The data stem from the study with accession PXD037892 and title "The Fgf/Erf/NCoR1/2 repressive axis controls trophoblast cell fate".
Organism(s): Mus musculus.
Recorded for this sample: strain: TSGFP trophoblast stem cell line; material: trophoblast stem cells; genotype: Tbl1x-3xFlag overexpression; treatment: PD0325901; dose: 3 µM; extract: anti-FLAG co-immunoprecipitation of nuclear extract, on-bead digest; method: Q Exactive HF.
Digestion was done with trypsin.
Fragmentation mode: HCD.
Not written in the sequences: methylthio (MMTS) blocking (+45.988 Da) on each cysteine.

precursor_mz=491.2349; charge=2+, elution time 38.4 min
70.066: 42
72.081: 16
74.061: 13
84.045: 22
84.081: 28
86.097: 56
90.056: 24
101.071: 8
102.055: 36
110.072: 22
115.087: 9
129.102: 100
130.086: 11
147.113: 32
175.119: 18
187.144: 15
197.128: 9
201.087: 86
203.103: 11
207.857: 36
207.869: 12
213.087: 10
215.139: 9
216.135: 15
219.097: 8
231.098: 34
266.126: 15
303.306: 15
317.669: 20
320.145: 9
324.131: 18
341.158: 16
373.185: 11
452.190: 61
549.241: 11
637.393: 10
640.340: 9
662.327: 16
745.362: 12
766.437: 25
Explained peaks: y1 +A = 90.056; y2 +E = 219.097; y3 +T = 320.145; b3 +ADH = 324.131; b4 +Q = 452.190; b5 +P = 549.241; b6 +L = 662.327; y2-H2O = 201.087; b7-H2O = 745.362; b7-H2O^2+ = 373.185; internal LT-CO = 187.144; internal LT-H2O = 197.128; internal TE-CO = 203.103; internal TE-H2O = 213.087; internal LT = 215.139; internal TE = 231.098; internal HQ = 266.126; imm(P) = 70.066; imm(T) = 74.061; imm(E-H2O) = 84.045; imm(L/I) = 86.097; imm(Q) = 101.071; imm(E) = 102.055; imm(H) = 110.072
Candidate: ADHQPLTEA
Probability correct: 99%
Lower-ranked matches: none found
Mods: none | Molecular formula: C41H64N12O16 | Monoisotopic mass: 980.4563 Da | Backbone bonds with an ion: 6 of 8 | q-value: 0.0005 | Source protein: Small ribosomal subunit protein uS2 (Rpsa, P14206) | Taxon: Mus musculus | Measured neutral mass: 980.455 Da